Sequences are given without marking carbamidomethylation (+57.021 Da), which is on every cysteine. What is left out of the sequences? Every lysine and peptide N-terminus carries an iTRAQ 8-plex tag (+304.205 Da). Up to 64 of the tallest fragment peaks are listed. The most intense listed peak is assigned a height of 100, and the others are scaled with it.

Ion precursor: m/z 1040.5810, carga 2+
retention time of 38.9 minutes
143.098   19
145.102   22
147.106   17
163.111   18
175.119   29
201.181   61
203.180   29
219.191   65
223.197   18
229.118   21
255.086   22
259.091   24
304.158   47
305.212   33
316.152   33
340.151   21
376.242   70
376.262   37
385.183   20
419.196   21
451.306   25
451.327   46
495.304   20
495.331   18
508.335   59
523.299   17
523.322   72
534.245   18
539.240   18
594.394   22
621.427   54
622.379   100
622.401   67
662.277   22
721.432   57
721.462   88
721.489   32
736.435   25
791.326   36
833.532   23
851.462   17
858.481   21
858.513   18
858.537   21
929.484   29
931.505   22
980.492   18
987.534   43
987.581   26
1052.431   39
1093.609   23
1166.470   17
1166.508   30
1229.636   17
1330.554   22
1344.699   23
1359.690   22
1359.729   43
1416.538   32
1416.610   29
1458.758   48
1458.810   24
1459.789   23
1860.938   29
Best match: AFVVHELEDDLGK
Certainty: 0.99
Mods: only the fixed ones; Chemical formula: C80[13C]14H150N22[15N]2O28; Theoretical neutral mass: 2079.1462 Da; Cleavages seen: 10 of 12; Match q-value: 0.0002; Source protein: Superoxide dismutase [Cu-Zn] (Ahy_A03g016970, A0A445E4U2); Residues: 169-181; Neutral mass: 2079.147 Da; Order taken from the database: A1-F2, L7-E8
Peaks accounted for:
622.379 b3
721.462 b4
523.322 b2
508.335 y2
621.427 y3
1458.758 y10
451.327 y1
305.212 cleaved tag
1093.609 y7
1344.699 b9
594.394 a3
1359.690 y9
495.331 a2
858.513 b5
851.462 y5

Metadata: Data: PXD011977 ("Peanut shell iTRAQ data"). Species of origin: Arachis hypogaea. Experimental condition: run type: fraction series; material: shell; extract: high-pH reversed-phase peptide fraction; itraq channels: mixed treatment conditions. Digestion protease: trypsin. The instrument used was TripleTOF 5600.